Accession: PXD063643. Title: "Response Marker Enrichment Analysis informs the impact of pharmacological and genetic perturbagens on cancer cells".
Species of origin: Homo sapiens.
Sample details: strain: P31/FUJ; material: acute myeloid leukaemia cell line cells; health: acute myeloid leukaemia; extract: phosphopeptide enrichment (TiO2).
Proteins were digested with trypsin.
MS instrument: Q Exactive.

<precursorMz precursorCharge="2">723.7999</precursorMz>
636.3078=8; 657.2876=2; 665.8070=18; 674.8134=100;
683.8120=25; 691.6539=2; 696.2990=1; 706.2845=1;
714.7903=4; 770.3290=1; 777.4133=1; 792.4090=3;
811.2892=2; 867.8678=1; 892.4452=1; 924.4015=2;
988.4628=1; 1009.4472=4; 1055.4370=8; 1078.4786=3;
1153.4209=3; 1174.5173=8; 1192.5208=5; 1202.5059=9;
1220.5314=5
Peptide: RNS[+79.9663]C[+57.0215]NVGGGGGGFK (0.99)
Modifications: phosphorylation on S3 and carbamidomethylation on C4
Elemental formula: C54H88N21O22PS
Calculated mass: 1445.5871 Da
Explained intensity: 67%
Bonds covered: 3 of 13
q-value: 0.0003
Labelled peaks:
m/z 636.3078: y8
m/z 1009.4472: y11 +C[+57.0215]NV
m/z 811.2892: b6
m/z 1153.4209: b12
m/z 1078.4786: y12-H3PO4
m/z 1192.5208: y13-H3PO4
m/z 770.3290: b7-H3PO4
m/z 1055.4370: b12-H3PO4
m/z 1202.5059: b13-H3PO4
m/z 674.8134: precursor-H3PO4 2+
m/z 714.7903: precursor-H2O 2+